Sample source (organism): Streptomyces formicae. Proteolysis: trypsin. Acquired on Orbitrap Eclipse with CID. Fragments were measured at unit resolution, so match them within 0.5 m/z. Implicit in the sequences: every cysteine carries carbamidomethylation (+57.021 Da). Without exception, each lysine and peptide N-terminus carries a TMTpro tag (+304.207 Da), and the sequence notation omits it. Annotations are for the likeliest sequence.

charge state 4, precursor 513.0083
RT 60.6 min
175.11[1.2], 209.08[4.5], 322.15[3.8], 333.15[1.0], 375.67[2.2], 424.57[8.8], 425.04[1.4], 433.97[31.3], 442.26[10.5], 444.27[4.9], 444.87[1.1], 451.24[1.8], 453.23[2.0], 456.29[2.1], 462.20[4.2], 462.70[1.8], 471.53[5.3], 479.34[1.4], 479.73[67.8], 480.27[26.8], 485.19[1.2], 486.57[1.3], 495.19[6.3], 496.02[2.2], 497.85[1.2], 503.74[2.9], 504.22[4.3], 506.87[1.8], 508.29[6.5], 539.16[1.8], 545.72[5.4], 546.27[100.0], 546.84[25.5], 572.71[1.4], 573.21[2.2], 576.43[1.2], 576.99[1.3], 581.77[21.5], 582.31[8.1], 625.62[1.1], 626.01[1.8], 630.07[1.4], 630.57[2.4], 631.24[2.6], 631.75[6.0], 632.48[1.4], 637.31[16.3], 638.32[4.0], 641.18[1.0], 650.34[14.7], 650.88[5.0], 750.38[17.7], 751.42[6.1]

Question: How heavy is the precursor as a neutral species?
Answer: With 1.00728 as the proton mass, (m/z − 1.00728) × 4 = 2048.004 Da.

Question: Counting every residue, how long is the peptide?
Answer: The peptide has 14 residues.

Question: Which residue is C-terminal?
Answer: Arginine [R].

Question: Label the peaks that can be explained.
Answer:
  322.15 y2
  508.29 y3
  637.31 y4
  750.38 y5
  375.67 y5^2
  479.73 y7^2
  453.23 b5^2
  546.27 b7^2
  581.77 b8^2
  650.34 b9^2
  433.97 b9^3
  638.32 y4 M+1
  751.42 y5 M+1

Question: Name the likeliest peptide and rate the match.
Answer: EREGEADAHLEWFR
How sure: confident, 99%

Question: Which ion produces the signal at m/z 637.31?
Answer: The peak at m/z 637.31 is the ion y4, which here means the last 4 residues (EWFR), charge 1+.

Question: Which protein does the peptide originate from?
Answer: NG,NG-dimethylarginine dimethylaminohydrolase 1 (KY5_2281, A0A291Q6F3), residues 81 to 94.

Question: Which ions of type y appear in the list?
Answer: y2, y3, y4, y5 and y7.